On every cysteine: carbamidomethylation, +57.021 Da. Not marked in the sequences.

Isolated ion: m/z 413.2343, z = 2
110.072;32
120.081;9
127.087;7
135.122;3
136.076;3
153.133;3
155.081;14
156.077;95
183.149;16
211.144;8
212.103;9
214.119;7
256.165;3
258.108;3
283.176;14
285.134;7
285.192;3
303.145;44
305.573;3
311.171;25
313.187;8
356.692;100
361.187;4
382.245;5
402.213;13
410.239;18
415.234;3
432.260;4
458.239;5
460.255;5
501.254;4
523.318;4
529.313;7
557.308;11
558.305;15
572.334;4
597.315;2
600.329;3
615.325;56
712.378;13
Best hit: LPGGVVFH
Probability correct: 0.99
Mods: none
Intensity explained: 87%
Bond coverage: 6 of 7
From protein: Aggrecan core protein (Acan, Q61282)
Position in protein: 483-490
Protein's organism: Mus musculus
Neutral mass: 824.454 Da
Peak identities:
110.072 → imm. H
120.081 → imm. F
127.087 → int PG-CO
155.081 → int PG
156.077 → y1
183.149 → a2
211.144 → b2
212.103 → int PGG
214.119 → int GGV
256.165 → int GVV
285.134 → y2-H2O
303.145 → y2
311.171 → int PGGV
313.187 → int GGVV
356.692 → y7(2+)
402.213 → y3
410.239 → int PGGVV
523.318 → b6
557.308 → int PGGVVF
558.305 → y5
615.325 → y6
712.378 → y7

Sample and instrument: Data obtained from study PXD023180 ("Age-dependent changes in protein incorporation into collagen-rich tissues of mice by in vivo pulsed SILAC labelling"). The specimen is from Mus musculus. Sample conditions: treatment: pulsed SILAC heavy lysine diet. Protein digestion was performed with trypsin. Which fragmentation method? HCD.